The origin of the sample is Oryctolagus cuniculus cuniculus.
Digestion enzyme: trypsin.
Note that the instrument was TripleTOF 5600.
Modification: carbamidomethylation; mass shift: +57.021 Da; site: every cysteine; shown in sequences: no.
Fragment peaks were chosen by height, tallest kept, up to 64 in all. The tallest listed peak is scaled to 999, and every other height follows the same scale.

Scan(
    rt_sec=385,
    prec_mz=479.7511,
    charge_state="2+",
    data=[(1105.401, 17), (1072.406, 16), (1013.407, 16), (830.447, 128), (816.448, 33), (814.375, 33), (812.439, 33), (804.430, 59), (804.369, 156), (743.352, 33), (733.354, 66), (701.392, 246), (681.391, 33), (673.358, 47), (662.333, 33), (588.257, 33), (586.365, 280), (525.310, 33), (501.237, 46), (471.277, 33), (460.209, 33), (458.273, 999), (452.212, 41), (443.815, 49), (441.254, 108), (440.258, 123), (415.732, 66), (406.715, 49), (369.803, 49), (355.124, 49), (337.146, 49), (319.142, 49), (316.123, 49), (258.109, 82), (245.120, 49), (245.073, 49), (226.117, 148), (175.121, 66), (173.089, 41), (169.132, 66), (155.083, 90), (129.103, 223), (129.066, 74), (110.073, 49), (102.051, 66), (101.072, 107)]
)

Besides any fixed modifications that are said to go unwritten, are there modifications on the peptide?
The answer is no.

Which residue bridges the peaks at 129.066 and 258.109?
The separation is 129.043, consistent with glutamate (E) at residue mass 129.043.

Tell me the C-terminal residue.
Arginine (R).

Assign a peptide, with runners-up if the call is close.
GAEDKPVSR
ID confidence: firm, 99%
Alternatives: none close

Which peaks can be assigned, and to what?
458.273 = y4 | 586.365 = y5 | 701.392 = y6 | 830.447 = y7 | 440.258 = y4-H2O | 101.072 = a2 | 258.109 = b3 | 129.066 = b2 | 175.121 = y1 | 245.120 = y2-NH3 | 355.124 = b4-H2O | 406.715 = y7-H2O^2 | 501.237 = b5 | 812.439 = y7-H2O

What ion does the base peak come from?
The ion at m/z 458.273 is y4, corresponding to the last 4 residues (PVSR), charge 1+.

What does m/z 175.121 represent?
Identity of m/z 175.121: y1 - the last residue (R), charge 1+.

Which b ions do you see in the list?
b2, b3 and b5.

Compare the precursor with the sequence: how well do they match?
Computed m/z 479.7513, giving -0.3 ppm error.